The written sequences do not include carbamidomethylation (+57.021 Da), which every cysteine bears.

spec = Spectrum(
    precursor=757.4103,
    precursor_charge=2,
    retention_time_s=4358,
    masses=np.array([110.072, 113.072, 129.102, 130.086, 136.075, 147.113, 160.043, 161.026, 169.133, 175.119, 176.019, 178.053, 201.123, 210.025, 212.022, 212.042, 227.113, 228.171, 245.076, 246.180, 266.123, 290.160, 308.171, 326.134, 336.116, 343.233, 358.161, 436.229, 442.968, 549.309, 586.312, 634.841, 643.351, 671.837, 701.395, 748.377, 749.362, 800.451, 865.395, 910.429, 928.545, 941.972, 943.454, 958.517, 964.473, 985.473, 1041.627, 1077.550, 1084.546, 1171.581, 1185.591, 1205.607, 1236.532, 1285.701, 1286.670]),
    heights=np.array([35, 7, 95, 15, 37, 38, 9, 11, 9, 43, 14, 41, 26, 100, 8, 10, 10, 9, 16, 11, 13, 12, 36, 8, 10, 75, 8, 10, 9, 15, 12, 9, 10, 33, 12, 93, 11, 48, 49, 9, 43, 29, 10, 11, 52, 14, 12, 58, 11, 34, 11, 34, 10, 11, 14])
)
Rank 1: EVDELKSEAGLPVK
Assignment confidence: confident, 99%
Theoretical neutral mass: 1512.8035 Da | Explained intensity: 33% | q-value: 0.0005 | From protein: Pyocin protein (PA3866, Q9HXE0) | Protein positions: 92-105 | Species: Pseudomonas aeruginosa | Order not fixed by the main ion series: E1-V2, D3-E4, S7-L11
Identified fragments: 147.113 y1, 246.180 y2, 343.233 y3, 800.451 y8, 928.545 y9, 1041.627 y10, 1285.701 y12, 643.351 y12++, 1171.581 b11, 129.102 y1-H2O, 130.086 y1-NH3, 228.171 y2-H2O, 634.841 y12-NH3++, 326.134 b3-H2O, 201.123 a2, 358.161 int(DEL)

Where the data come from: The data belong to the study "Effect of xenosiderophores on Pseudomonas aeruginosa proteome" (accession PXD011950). The sample comes from Pseudomonas aeruginosa PAO1. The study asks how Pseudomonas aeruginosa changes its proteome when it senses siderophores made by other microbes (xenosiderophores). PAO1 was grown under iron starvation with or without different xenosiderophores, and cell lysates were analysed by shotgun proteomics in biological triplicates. Cells lysed by sonication; protein precipitated with ammonium acetate in methanol, reduced, alkylated and digested with trypsin; nanoLC-MS/MS on an EASY-nLC 1000 with a Q Exactive Plus, label-free shotgun proteomics. Experimental condition: strain: PAO1; material: cell lysate; medium: iron-starvation medium. The enzyme used for digestion was trypsin.